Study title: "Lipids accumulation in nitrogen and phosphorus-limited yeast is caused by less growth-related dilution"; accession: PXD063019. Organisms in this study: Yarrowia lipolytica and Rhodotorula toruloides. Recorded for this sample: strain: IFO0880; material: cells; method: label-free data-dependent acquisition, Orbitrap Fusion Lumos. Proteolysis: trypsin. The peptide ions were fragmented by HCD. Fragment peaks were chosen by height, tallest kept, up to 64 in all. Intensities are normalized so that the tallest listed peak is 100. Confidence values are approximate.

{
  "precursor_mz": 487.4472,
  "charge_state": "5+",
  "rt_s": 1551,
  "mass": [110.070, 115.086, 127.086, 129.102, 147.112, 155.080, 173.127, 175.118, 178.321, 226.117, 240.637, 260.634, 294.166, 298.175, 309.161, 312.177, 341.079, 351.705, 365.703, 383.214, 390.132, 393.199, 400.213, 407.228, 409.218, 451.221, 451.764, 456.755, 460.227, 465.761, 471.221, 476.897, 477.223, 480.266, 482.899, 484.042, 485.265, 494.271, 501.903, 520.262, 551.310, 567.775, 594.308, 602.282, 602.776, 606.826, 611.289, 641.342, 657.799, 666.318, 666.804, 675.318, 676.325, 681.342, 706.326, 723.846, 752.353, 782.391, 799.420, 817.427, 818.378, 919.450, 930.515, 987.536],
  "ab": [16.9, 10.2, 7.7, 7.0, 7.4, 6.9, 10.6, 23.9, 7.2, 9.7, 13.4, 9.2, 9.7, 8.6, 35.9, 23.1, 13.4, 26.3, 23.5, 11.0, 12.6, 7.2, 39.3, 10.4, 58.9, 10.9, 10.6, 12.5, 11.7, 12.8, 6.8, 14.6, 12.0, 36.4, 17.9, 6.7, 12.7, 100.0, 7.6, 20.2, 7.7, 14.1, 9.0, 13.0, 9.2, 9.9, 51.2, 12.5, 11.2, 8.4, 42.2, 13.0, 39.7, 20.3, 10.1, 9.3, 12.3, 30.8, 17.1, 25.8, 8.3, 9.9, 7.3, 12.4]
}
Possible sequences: {"HRPEPLSLGPQSSQHTSNPAHR": "99%"}
Modified residues: none; Elemental formula: C102H161N37O33; Precursor error: -2.5 ppm; Bond coverage: 18 of 21; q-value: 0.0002; Neutral mass: 2432.200 Da; Order not shown by the fragments: H1-R2, P3-E4, S13-Q14
Peak labels: 110.070 [imm H]; 127.086 [internal-GP-CO]; 155.080 [internal-GP]; 175.118 [y1]; 226.117 [internal-PQ]; 240.637 [y4++]; 260.634 [b4++]; 294.166 [b2]; 298.175 [internal-PLS]; 309.161 [b5++]; 312.177 [y2]; 365.703 [b6++]; 383.214 [y3]; 400.213 [b7-H2O++]; 409.218 [b7++]; 451.221 [y8-H2O++]; 456.755 [b8-H2O++]; 460.227 [y8++]; 465.761 [b8++]; 480.266 [y4]; 482.899 [y13+++]; 484.042 [precursor-NH3^5]; 485.265 [b9-H2O++]; 494.271 [b9++]; 501.903 [y14+++]; 520.262 [b4]; 567.775 [y10++]; 594.308 [y5]; 602.282 [y11-H2O++]; 602.776 [y11-NH3++]; 606.826 [b11++]; 611.289 [y11++]; 641.342 [b12-H2O++]; 666.318 [y12-H2O++]; 666.804 [y12-NH3++]; 675.318 [y12++]; 681.342 [y6]; 723.846 [y13++]; 752.353 [y14++]; 782.391 [y7]; 799.420 [b7-H2O]; 817.427 [b7]; 919.450 [y8]; 930.515 [b8]; 987.536 [b9]